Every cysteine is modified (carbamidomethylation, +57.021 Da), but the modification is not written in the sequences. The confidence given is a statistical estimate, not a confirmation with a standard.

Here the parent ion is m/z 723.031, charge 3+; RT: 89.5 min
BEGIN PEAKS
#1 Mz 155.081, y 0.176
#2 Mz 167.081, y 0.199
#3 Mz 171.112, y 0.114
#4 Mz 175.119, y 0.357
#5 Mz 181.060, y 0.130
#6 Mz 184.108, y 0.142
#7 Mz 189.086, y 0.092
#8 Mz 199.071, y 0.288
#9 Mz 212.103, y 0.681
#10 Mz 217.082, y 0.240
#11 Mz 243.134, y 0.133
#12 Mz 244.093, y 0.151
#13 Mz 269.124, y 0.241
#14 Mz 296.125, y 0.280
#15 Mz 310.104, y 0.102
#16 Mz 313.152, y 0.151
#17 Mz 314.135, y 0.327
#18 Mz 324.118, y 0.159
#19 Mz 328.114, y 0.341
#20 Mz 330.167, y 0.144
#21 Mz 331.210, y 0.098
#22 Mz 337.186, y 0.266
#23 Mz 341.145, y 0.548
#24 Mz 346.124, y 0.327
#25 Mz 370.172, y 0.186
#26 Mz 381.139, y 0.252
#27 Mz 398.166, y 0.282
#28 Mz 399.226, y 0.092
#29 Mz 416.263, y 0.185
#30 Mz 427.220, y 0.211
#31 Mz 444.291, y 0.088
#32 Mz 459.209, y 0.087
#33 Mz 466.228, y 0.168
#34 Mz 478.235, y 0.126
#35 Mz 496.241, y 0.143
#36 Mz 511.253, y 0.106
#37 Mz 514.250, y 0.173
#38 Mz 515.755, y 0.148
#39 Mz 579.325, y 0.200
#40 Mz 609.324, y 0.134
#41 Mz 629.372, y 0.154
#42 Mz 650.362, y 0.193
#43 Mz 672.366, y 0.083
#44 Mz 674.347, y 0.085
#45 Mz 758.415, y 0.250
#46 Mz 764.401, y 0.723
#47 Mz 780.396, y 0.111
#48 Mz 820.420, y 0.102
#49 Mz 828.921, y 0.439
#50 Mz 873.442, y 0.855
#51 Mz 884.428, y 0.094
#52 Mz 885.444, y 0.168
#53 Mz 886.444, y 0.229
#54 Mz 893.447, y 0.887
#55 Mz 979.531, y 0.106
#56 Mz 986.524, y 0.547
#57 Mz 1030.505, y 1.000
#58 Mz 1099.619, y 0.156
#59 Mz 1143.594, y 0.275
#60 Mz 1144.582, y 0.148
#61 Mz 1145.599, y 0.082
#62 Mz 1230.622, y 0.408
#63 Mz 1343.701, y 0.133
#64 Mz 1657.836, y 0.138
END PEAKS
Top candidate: IGPNEPSELSIHENAYGLAR
Conf.: high
Modified residues: none
Theoretical neutral mass: 2166.0705 Da
Matched intensity: 50%
Bonds covered: 13 of 19
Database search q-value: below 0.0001
Observed mass: 2166.071 Da
Order taken from the database: I1-G2, P3-E5, S7-E8, G17-A19
Fragment annotation: y9 1030.505; y8 893.447; y7 764.401; internal PNE 341.145; y15++ 828.921; y11 1230.622; y1 175.119; internal EPS 314.135; internal GPNE 398.166; internal EPS-H2O 296.125; y10 1143.594; internal GPN 269.124; internal PSEL 427.220; y5 579.325; y6 650.362; y4 416.263; internal PSELS 514.250; y9++ 515.755; internal SEL 330.167; y12 1343.701; b2 171.112; y14++ 780.396; b5 511.253; y15-NH3++ 820.420; y16-H2O++ 884.428; y12++ 672.366
Further peaks fit a co-eluting peptide: ESELIDENALGVR/2 at m/z 722.87, with b2 217.082; y3 331.210; b3 346.124; y4 444.291; b4 459.209; y6 629.372; y7 758.415; y8 873.442; y9 986.524

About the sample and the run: The sample originates from Glycine max. The sample: material: leaf; setting: growth chamber, vermiculite; time: 28 days after planting. enzyme=trypsin. Acquired on Q Exactive HF.